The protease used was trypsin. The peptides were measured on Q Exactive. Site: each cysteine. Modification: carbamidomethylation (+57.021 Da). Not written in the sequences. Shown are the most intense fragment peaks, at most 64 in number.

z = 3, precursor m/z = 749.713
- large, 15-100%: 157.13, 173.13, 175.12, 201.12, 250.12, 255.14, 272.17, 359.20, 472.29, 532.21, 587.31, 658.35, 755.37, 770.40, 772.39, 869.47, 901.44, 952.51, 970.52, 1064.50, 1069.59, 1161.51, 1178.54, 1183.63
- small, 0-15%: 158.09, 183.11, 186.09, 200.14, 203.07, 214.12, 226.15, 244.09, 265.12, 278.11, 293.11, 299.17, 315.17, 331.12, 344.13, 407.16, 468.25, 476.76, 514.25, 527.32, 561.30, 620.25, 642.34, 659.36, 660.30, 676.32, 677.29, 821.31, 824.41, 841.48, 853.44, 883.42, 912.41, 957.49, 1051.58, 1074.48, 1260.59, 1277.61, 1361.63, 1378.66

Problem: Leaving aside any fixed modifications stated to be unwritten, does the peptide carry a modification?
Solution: No.

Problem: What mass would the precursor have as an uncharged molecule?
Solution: 2246.117 Da. Working: subtract the proton mass 1.00728 from the m/z, then multiply by 3.

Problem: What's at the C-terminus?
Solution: Arginine, R.

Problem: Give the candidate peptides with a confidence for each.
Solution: KPTLSDQVTVNYENADLSPR [99%]

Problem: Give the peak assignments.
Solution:
mz,ion
158.09,y1-NH3
173.13,int(LS-CO)
175.12,y1
183.11,int(LS-H2O)
186.09,int(NA)
201.12,int(LS)
203.07,int(SD)
214.12,int(VN)
226.15,b2
244.09,int(DQ)
250.12,int(NY-CO)
255.14,y2-NH3
265.12,int(YE-CO)
272.17,y2
278.11,int(NY)
293.11,int(YE)
315.17,int(TVN)
331.12,int(SDQ)
359.20,y3
407.16,int(NYE)
472.29,y4
476.76,b9-H2O²⁺
514.25,int(PTLSD)
527.32,b5
587.31,y5
642.34,b6
658.35,y6
755.37,y7-NH3
770.40,b7
772.39,y7
841.48,a8
869.47,b8
883.42,y8-H2O
901.44,y8
952.51,b9-H2O
970.52,b9
1051.58,b10-H2O
1064.50,y9
1069.59,b10
1161.51,y10-NH3
1178.54,y10
1183.63,b11
1260.59,y11-NH3
1277.61,y11
1361.63,y12-NH3
1378.66,y12

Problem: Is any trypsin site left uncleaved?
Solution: No missed sites.

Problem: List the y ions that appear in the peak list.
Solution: y1, y2, y3, y4, y5, y6, y7, y8, y9, y10, y11 and y12.